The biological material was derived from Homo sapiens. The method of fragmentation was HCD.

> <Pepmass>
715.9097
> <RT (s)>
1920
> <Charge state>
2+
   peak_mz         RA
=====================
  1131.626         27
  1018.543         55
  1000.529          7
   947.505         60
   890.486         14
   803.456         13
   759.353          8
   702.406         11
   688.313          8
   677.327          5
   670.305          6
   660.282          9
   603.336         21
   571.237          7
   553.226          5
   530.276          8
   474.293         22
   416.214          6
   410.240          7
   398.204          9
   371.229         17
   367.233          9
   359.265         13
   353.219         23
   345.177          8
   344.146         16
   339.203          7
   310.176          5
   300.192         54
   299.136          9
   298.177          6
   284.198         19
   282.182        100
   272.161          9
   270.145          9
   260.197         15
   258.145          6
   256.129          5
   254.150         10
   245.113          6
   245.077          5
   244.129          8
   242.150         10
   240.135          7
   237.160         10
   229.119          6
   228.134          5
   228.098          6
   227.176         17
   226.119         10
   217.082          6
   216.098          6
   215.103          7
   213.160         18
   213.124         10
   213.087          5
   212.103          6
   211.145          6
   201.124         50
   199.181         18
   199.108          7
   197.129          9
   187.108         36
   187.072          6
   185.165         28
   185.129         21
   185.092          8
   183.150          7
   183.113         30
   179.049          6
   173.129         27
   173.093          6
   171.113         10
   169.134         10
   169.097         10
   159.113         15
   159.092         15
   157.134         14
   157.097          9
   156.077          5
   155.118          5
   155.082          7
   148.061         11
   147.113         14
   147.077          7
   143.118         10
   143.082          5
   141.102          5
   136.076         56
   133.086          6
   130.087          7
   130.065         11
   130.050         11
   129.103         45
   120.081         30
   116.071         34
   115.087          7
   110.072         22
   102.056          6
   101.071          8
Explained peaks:
m/z 147.113: y1 +K
m/z 260.197: y2 +L
m/z 359.265: y3 +V
m/z 474.293: y4 +D
m/z 603.336: y5 +E
m/z 702.406: y6 +V
m/z 803.456: y7 +T
m/z 890.486: y8 +S
m/z 947.505: y9 +G
m/z 1018.543: y10 +A
m/z 1131.626: y11 +L
m/z 201.124: b2 +IS
m/z 300.192: b3 +V
m/z 129.103: y1-H2O
m/z 130.087: y1-NH3
m/z 1000.529: y10-H2O
m/z 183.113: b2-H2O
m/z 282.182: b3-H2O
m/z 173.129: a2
m/z 216.098: int AGS
m/z 242.150: int LAG
m/z 284.198: int VLA
m/z 344.146: int VED
m/z 345.177: int GSTV
m/z 371.229: int SVLA
m/z 102.056: imm E
Proposed peptides:
- ISVLAGSTVEDVLK	confident, 99%
Mods: none; Monoisotopic mass: 1429.8028 Da; Mass error: +1.4 ppm; Explained intensity: 46%; Cleavages seen: 12 of 13; From protein: Transcobalamin-2 (TCN2, P20062); Organism: Homo sapiens; Neutral mass: 1429.805 Da; Residues the ladder does not order: I1-S2